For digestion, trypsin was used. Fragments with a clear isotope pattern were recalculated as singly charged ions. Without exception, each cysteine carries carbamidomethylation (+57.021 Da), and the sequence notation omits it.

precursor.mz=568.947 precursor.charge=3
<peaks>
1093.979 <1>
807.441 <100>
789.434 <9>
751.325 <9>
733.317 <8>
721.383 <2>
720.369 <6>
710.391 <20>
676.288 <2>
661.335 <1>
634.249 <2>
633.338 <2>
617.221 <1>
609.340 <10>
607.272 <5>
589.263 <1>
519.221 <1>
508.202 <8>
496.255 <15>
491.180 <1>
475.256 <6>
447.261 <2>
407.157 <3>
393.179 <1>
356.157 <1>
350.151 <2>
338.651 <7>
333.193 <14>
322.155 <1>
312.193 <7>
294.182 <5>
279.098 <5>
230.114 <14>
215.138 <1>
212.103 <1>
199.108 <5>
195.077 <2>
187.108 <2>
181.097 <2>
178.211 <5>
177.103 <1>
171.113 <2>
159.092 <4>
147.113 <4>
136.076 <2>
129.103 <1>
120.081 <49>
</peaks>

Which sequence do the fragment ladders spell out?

A neutral mass of 1703.819 Da follows from the precursor at m/z 568.947 with charge 3+.

y ladder, read from the C-terminal end, beginning with water plus a proton (19.018):
y1 147.113: +128.095 = K
y2 333.193: +186.080 = W
y3 496.255: +163.062 = Y
y4 609.340: +113.085 = L/I
y5 710.391: +101.051 = T
y6 807.441: +97.050 = P
From the last y ion up to MH+: 897.39 = a gap, left open

b ions, from the N-terminus, starting at a proton (1.007):
b2 230.114: +229.107 = a gap that could be Q + T
b3 393.179: +163.065 = Y
b4 508.202: +115.023 = D
b5 607.272: +99.070 = V
b7 751.325: +144.053 = a gap that could be G + S

b 751.325 plus y 807.441 differs from the neutral mass plus two protons by 147.07 = F

Partial sequence: <gap 229.107>YDV<gap 144.053>FPTLYWK. Read L as L or I.

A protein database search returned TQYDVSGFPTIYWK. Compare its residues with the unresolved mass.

Gap 229.107 -> TQ (229.106)
Gap 144.053 -> SG (144.053)
Calculated mass 1703.820 Da; observed 1703.819 Da.

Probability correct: 0.99
Peak labels:
* 120.081 = imm. F
* 129.103 = y1-H2O
* 136.076 = imm. Y
* 147.113 = y1
* 159.092 = imm. W
* 171.113 = int PT-CO
* 181.097 = int PT-H2O
* 187.108 = int VS
* 199.108 = int PT
* 212.103 = b2-H2O
* 215.138 = int TI
* 230.114 = b2
* 279.098 = int YD
* 294.182 = int PTI-H2O
* 312.193 = int PTI
* 322.155 = int YW-CO
* 333.193 = y2
* 350.151 = int YW
* 393.179 = b3
* 407.157 = int QYD
* 475.256 = int PTIY
* 491.180 = b4-NH3
* 496.255 = y3
* 508.202 = b4
* 589.263 = b5-H2O
* 607.272 = b5
* 609.340 = y4
* 661.335 = int PTIYW
* 676.288 = b6-H2O
* 710.391 = y5
* 733.317 = b7-H2O
* 751.325 = b7
* 789.434 = y6-H2O
* 807.441 = y6